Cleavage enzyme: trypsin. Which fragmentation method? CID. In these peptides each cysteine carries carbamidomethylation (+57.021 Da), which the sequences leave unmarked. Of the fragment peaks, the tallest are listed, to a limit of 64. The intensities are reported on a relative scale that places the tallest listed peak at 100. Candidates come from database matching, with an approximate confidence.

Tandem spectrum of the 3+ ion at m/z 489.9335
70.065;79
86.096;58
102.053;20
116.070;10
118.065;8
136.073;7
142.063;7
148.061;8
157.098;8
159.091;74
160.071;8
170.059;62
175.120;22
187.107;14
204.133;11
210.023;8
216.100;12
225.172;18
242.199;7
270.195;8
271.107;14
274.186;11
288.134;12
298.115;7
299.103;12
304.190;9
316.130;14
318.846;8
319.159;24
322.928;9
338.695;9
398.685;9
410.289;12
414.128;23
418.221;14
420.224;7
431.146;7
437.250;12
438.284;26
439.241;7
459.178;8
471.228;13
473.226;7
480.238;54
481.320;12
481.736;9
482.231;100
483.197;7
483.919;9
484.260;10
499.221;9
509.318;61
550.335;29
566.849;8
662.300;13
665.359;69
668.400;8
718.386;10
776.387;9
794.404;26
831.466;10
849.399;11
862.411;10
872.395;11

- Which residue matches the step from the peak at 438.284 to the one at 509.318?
  Gap: 71.034 | Match: alanine (A) | Residue mass: 71.037

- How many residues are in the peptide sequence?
  14 residues long.

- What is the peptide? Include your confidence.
  * RLPAAPSLEDVDGK 99%

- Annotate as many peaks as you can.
  70.065  immonium P
86.096  immonium L/I
102.053  immonium E
175.120  b3-H2O²⁺
187.107  y2-NH3
204.133  y2
242.199  a2
270.195  b2
319.159  y3
338.695  b7-NH3²⁺
410.289  a4
438.284  b4
471.228  y9-H2O²⁺
480.238  y9²⁺
481.320  a5
483.919  prec-H2O³⁺
484.260  prec-NH3³⁺
509.318  b5
662.300  y6
862.411  y8
Probably co-isolated: WEDLYVR (2+), giving y2 274.186, b2 316.130, y3 437.250, y4 550.335, y5 665.359, y6 794.404